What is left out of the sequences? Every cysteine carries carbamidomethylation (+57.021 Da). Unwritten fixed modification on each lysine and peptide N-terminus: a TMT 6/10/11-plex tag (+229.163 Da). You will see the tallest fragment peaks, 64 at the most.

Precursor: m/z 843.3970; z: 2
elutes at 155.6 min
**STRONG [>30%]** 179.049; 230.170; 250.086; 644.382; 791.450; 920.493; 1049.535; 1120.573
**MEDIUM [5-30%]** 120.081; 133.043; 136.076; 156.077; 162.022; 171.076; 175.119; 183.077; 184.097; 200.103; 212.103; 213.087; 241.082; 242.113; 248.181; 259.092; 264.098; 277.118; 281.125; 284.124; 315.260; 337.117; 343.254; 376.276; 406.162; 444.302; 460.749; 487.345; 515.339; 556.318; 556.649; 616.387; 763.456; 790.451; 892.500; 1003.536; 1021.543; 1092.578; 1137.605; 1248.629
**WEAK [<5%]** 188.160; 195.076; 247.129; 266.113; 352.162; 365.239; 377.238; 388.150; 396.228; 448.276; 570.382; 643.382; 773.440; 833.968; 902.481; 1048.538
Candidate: LTAEFEEAQTSAC
Match confidence: very strong
Close rivals: n/a
Calculated monoisotopic mass: 1684.7817 Da
Error: -1.3 ppm
Matched intensity: 76%
Bond coverage: 12 of 12
Order taken from the database: none
Fragment matches: 644.382 -> b4, 920.493 -> b6, 179.049 -> y1, 1049.535 -> b7, 791.450 -> b5, 230.170 -> cleaved tag, 1120.573 -> b8, 250.086 -> y2, 120.081 -> imm F, 515.339 -> b3, 343.254 -> b1, 444.302 -> b2, 277.118 -> internal EF, 133.043 -> imm C(cam), 616.387 -> a4, 259.092 -> internal EE, 892.500 -> a6, 1021.543 -> a7, 1248.629 -> b9, 315.260 -> a1, 763.456 -> a5, 200.103 -> internal AQ, 406.162 -> internal EFE, 337.117 -> y3, 487.345 -> a3, 241.082 -> internal EE-H2O, 1092.578 -> a8, 902.481 -> b6-H2O, 773.440 -> b5-H2O, 388.150 -> internal EFE-H2O

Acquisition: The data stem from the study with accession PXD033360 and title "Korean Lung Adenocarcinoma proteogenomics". The analysed material came from Homo sapiens. Sample details: material: lung tissue; clinical group: never-smoker lung adenocarcinoma without EGFR or ALK alteration; extract: tryptic peptides, high-pH reversed-phase fraction, global proteome; fraction: 19. The digest was prepared with trypsin. Instrument: Q Exactive; fragmentation: HCD.